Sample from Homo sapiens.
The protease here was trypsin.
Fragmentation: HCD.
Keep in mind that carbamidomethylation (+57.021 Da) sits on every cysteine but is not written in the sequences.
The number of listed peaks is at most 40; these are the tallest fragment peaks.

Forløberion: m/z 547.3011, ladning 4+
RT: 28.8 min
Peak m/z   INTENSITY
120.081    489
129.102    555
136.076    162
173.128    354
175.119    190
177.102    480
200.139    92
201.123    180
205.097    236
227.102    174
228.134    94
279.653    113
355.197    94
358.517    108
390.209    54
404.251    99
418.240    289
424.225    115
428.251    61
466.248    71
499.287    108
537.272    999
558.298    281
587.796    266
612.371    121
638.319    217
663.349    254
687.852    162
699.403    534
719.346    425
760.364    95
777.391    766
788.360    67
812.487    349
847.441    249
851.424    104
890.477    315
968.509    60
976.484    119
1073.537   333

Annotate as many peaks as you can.
175.119 (y_1); 418.240 (y_4); 719.346 (y_6); 847.441 (y_7); 424.225 (y_7^2); 976.484 (y_8); 1073.537 (y_9); 537.272 (y_9^2); 358.517 (y_9^3); 587.796 (y_10^2); 638.319 (y_11^2); 687.852 (y_12^2); 201.123 (b_2); 699.403 (b_7); 812.487 (b_8); 173.128 (a_2); 200.139 (internal AK); 227.102 (internal PE); 355.197 (internal PEK); 428.251 (internal KADL)

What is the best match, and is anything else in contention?
SIAKADLIVTTPEKWDGVSR
Confidence: almost certain, 99%
Also possible: none

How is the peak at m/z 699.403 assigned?
The identity of the m/z 699.403 peak is b_7: the first 7 residues (SIAKADL), charge 1+.

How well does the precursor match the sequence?
From the calculated m/z, 547.3008, an error of +0.5 ppm follows.

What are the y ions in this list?
y1, y4, y6, y7, y8, y9, y10, y11 and y12.